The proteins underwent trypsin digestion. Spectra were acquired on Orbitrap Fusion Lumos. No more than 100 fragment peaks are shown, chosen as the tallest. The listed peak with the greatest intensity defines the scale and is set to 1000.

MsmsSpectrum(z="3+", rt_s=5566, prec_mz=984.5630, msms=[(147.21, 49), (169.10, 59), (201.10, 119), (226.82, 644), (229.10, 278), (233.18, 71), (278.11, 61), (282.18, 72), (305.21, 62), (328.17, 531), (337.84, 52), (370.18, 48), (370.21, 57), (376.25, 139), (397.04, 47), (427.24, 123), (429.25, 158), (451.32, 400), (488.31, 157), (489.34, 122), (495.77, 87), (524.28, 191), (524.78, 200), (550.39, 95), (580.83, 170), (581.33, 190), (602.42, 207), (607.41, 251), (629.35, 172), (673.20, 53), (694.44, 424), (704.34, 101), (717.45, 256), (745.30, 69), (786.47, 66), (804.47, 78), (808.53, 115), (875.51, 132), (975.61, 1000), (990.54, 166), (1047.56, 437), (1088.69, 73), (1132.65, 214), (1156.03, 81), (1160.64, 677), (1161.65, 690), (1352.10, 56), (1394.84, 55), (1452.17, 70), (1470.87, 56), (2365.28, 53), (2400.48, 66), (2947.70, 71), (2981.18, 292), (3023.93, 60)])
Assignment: [+304.2071]-AIIDSADGLPMVVYNIPALSGVK[+304.2071] - 99%
Mods: a TMTpro tag on the N-terminus and a TMTpro tag on K23 | Precursor error: -0.9 ppm | Observed mass: 2950.667 Da | Residues whose order the peaks leave open: P10-N15, P17-L19
Assignments:
mz,ion
169.10,int. PA
201.10,int. PM-28
229.10,int. PM
278.11,int. YN
282.18,int. IPA
305.21,tag ion
328.17,int. PMV
376.25,b1
427.24,int. PMVV
451.32,y1
488.31,y7^2
489.34,b2
550.39,y2
602.42,b3
607.41,y3
694.44,y4
704.34,int. PMVVYN
717.45,b4
786.47,b5-18
804.47,b5
875.51,b6
975.61,y7
990.54,b7
1047.56,b8
1088.69,y8
1132.65,a9
1160.64,b9
1161.65,b9 13C